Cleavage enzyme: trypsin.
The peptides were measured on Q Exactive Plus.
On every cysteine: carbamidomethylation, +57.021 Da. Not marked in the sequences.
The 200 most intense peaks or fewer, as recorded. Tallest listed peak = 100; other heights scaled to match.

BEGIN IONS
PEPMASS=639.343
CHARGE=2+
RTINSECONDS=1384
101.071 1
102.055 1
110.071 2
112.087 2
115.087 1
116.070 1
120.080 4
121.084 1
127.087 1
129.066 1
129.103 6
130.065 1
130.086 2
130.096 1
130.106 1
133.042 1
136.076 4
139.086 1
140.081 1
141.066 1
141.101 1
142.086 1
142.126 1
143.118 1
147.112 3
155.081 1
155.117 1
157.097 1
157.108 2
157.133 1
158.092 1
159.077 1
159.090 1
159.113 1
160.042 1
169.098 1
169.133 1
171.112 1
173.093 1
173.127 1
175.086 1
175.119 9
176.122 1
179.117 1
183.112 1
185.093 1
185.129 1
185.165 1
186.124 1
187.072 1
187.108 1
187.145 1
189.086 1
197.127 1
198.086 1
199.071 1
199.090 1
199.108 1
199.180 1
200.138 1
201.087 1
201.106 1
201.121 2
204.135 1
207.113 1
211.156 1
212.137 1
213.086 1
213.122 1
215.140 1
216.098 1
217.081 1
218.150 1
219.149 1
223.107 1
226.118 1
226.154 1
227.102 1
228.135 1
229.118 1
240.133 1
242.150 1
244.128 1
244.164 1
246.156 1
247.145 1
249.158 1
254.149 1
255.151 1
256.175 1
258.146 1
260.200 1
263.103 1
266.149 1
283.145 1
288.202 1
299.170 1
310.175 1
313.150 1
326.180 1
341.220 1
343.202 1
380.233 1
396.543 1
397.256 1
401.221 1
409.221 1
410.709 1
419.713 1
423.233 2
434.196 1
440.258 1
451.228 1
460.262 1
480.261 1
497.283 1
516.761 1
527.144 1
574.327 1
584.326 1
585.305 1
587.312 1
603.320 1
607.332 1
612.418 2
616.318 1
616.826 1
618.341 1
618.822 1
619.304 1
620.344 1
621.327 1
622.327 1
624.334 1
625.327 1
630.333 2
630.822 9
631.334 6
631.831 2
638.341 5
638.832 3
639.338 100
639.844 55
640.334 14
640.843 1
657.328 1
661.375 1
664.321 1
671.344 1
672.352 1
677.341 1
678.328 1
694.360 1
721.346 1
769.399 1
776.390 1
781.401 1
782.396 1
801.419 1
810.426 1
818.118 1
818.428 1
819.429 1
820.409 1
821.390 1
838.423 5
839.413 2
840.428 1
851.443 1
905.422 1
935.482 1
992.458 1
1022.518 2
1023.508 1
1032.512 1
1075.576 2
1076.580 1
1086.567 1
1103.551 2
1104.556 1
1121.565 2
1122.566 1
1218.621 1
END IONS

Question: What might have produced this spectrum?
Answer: RVGFFSSGPPAR (prob. 0.99)

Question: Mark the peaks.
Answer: 175.119: y1, 246.156: y2, 343.202: y3, 440.258: y4, 497.283: y5, 584.326: y6, 671.344: y7, 818.428: y8, 1022.518: y10, 1121.565: y11, 256.175: b2, 460.262: b4, 607.332: b5, 694.360: b6, 781.401: b7, 838.423: b8, 419.713: b8++, 935.482: b9, 1032.512: b10, 516.761: b10++, 1103.551: b11, 157.108: y1-H2O, 158.092: y1-NH3, 326.180: y3-NH3, 423.233: y4-NH3, 480.261: y5-NH3, 677.341: b6-NH3, 820.409: b8-H2O, 821.390: b8-NH3, 410.709: b8-H2O++, 810.426: a8, 1075.576: a11, 630.333: p-H2O++, 630.822: p-NH3++, 639.338: p++, 266.149: internal-PPA, 112.087: imm(R-NH3), 120.080: imm(F), 121.084: imm(F) 13C, 176.122: y1 13C, 639.844: p++ 13C, 672.352: y7 13C, 819.429: y8 13C, 1076.580: a11 13C, 1104.556: b11 13C, 1122.566: y11 13C